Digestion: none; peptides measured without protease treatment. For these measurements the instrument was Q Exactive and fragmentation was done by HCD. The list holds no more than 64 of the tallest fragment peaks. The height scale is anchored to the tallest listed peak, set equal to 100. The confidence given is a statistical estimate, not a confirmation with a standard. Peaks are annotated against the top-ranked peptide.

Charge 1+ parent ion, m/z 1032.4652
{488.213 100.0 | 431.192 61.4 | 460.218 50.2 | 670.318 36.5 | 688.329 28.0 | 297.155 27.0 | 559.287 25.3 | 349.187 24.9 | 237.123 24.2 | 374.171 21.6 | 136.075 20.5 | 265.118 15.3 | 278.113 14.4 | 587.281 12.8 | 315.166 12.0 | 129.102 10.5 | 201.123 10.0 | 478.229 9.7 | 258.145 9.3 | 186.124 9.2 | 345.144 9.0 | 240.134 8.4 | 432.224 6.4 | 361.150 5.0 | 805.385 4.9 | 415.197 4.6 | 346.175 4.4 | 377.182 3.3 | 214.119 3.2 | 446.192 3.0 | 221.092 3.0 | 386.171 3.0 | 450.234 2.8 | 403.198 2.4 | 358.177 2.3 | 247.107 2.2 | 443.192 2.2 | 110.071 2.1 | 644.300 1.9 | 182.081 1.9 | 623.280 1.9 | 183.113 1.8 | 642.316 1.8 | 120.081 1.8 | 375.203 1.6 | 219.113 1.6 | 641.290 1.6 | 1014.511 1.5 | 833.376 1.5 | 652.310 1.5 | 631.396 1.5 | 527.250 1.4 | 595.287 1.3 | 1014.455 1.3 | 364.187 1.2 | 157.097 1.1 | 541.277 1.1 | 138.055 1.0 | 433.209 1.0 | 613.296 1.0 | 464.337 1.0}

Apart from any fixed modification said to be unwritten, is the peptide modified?
Yes, the peptide is modified: cyclisation to pyroglutamate on the N-terminus.

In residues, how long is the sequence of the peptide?
Residues: 9.

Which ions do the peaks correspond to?
182.081 -> y1 +Y | 345.144 -> y2 +Y | 446.192 -> y3 +T | 374.171 -> b3 +(-17.03)-QVY | 431.192 -> b4 +G | 488.213 -> b5 +G | 587.281 -> b6 +V | 688.329 -> b7 +T | 527.250 -> y4-H2O | 641.290 -> y6-H2O | 670.318 -> b7-H2O | 833.376 -> b8-H2O | 183.113 -> a2 | 346.175 -> a3 | 403.198 -> a4 | 460.218 -> a5 | 559.287 -> a6 | 1014.455 -> parent-H2O | 129.102 -> GV-CO internal | 157.097 -> GV internal | 201.123 -> VT internal | 214.119 -> GGV internal | 221.092 -> YG internal | 237.123 -> TY-CO internal | 240.134 -> GVT-H2O internal | 247.107 -> TY-H2O internal | 258.145 -> GVT internal | 265.118 -> TY internal | 278.113 -> YGG internal | 315.166 -> GGVT internal | 364.187 -> VTY internal | 377.182 -> VYGG internal | 136.075 -> immonium Y

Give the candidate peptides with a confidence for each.
1) (-17.03)-QVYGGVTYY 99%

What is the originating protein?
Protein CASC3 (CASC3, O15234), residues 659 to 667.

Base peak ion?
Peak m/z 488.213 -> b5: the first 5 residues (QVYGG), charge 1+.

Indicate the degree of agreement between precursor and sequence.
m/z calculated: 1032.4673. Resulting error: -2.0 ppm.

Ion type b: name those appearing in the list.
b3, b4, b5, b6 and b7.